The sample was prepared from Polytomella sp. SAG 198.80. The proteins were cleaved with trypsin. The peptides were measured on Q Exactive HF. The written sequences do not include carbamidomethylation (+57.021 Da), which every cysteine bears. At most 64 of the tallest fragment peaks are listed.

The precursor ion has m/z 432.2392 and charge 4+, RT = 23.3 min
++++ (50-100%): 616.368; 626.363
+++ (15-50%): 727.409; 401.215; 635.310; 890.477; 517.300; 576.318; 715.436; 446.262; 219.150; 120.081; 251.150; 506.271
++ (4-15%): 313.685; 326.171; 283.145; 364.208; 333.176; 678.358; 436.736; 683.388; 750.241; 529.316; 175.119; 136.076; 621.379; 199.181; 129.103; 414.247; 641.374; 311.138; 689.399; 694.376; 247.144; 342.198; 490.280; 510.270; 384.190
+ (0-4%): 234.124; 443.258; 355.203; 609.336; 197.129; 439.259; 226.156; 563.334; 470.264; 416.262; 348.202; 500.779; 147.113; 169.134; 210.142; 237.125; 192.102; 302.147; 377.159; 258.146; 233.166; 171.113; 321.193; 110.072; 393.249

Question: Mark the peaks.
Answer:
110.072  H immonium
120.081  F immonium
136.076  Y immonium
169.134  int PV-CO
175.119  y1
197.129  int PV
226.156  int PK
251.150  b2
283.145  int FY-CO
311.138  int FY
313.685  y5^2
326.171  int PVE
348.202  b3
355.203  y6-H2O^2
364.208  y6^2
384.190  y3-NH3
401.215  y3
436.736  y7-H2O^2
439.259  int PVEI
510.270  y8-H2O^2
529.316  y4
576.318  b5
609.336  y5-NH3
626.363  y5
689.399  b6
727.409  y6
890.477  y7

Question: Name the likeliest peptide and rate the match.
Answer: LHPVEIFYTPKPER - 99%
Looks chimeric with: FVVALGEK [z=2] - y1 147.113, b2 247.144, y3 333.176, y4 446.262, y5 517.300, y6 616.368, y7 715.436